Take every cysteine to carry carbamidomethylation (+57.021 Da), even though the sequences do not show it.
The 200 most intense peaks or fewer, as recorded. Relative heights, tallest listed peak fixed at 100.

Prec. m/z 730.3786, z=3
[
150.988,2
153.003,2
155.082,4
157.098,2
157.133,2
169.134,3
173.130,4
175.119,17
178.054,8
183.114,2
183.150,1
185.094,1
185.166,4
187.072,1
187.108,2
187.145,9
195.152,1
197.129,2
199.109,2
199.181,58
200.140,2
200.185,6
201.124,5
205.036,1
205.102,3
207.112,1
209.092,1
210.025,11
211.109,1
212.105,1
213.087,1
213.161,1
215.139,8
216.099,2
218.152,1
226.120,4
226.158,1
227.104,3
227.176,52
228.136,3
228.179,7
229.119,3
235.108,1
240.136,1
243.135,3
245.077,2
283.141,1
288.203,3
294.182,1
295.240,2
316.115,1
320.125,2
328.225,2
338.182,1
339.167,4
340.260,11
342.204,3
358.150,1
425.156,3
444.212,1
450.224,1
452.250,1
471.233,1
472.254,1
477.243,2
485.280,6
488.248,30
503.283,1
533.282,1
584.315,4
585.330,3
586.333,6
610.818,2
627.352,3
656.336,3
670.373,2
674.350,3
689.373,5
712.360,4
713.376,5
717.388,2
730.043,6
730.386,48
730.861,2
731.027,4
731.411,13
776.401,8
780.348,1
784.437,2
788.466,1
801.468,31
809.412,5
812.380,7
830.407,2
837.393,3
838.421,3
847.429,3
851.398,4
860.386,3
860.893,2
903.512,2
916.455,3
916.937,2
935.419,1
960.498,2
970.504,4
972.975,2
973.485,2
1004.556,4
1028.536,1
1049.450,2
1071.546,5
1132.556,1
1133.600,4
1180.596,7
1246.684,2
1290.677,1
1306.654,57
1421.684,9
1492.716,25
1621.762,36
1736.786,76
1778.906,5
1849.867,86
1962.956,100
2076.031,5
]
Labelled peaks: 175.12 y1; 801.47 y7; 1306.65 y12; 1421.68 y13; 1492.72 y14; 1621.76 y15; 1736.79 y16; 1849.87 y17; 1962.96 y18; 2076.03 y19; 227.18 b2; 340.26 b3; 970.50 b9; 784.44 y7-NH3; 1071.55 y10-NH3; 860.39 y16-NH3(2+); 972.98 y18-H2O(2+); 199.18 a2; 187.07 internal AD; 201.12 internal LD-CO; 216.10 internal QS; 229.12 internal LD; 245.08 internal DE; 316.12 internal DEA; 320.13 internal SMT; 342.20 internal ILD; 200.19 a2 iso1; 228.18 b2 iso1; 860.89 y16-NH3(2+) iso1; 973.49 y18-H2O(2+) iso1
Match: IIILDEADSMTADAQSALRR
Posterior probability: 99%
Chemical formula: C91H157N27O33S | Calculated mass: 2188.1158 Da | Precursor mass error: -0.8 ppm | Protein match: Replication factor C subunit 2 (RFC2, P40348) | Species: Saccharomyces cerevisiae

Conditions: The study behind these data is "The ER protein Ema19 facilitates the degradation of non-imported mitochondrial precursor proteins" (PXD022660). The study's record names Chlamydomonas reinhardtii and Saccharomyces cerevisiae. Sample conditions: material: cell lysate; medium: full medium with 2% glucose; extract: GFP-Trap co-immunoprecipitation, on-bead tryptic digest. Peptides were produced with trypsin as the protease. The spectra were recorded on Q Exactive HF. The software merged each recognised isotope cluster into one peak at charge 1.